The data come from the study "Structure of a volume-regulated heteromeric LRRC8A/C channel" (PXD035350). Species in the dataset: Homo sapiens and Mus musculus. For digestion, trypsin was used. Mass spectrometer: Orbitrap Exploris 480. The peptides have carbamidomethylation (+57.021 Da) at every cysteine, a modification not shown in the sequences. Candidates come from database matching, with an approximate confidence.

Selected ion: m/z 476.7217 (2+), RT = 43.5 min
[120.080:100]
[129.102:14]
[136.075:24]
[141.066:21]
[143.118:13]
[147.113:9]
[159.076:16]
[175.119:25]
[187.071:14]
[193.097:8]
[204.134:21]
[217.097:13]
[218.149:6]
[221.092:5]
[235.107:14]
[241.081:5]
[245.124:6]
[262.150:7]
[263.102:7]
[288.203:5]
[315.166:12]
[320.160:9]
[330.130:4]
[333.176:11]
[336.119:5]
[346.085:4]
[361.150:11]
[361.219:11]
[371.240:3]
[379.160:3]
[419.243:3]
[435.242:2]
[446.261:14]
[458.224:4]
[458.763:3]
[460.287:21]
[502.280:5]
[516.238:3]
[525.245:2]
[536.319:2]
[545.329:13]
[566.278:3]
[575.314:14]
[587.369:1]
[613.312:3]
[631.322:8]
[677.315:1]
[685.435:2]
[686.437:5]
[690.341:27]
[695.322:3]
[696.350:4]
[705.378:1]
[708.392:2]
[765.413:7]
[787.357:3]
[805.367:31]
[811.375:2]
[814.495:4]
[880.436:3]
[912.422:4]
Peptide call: FDDDVVSR
Confidence in the match: 0.99
PTMs: none; Theoretical neutral mass: 951.4298 Da; Explained intensity: 45%; Precursor neutral mass: 951.429 Da; Order not shown by the fragments: none
Fragment matches:
120.080	F immonium
805.367	y7
690.341	y6
175.119	y1
460.287	y4
575.314	y5
235.107	a2
361.219	y3
262.150	y2
263.102	b2
245.124	y2-NH3
330.130	int(DDV)
346.085	int(DDD)
787.357	y7-H2O
Probable co-eluting peptide: ADGYVLEGK, charge 2, m/z 476.24; its peaks: y1 147.113, b2 187.071, y2 204.134, y3 333.176, y4 446.261, y5 545.329, y6 708.392, y7 765.413, y8 880.436